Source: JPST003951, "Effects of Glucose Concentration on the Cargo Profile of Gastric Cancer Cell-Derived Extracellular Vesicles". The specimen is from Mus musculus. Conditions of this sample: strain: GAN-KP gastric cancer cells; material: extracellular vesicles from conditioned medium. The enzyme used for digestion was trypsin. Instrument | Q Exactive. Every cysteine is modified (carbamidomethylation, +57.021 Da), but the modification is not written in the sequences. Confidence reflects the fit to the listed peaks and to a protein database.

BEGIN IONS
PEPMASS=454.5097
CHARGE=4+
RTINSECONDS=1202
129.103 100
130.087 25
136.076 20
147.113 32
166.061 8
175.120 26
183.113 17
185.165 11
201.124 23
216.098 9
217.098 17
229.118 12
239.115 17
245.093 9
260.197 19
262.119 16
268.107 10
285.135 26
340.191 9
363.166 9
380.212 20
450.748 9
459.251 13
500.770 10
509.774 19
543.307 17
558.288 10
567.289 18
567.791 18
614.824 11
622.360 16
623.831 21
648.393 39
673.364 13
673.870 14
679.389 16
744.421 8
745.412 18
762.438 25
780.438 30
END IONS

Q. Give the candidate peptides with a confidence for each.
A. LKEVVLDTHTTQFKR - 99%

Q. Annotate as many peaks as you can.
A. [(175.120, "y1"), (459.251, "y7^2"), (500.770, "y8-18^2"), (509.774, "y8^2"), (558.288, "y9-18^2"), (567.289, "y9^2"), (567.791, "y9^2 iso1"), (614.824, "y10-18^2"), (623.831, "y10^2"), (673.364, "y11^2"), (673.870, "y11^2 iso1"), (679.389, "y5"), (780.438, "y6")]

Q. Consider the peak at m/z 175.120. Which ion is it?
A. m/z 175.120 is assigned as y1, that is, the last residue (R), charge 1+.

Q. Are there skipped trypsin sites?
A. Yes; the enzyme missed 2, after K2 and K14.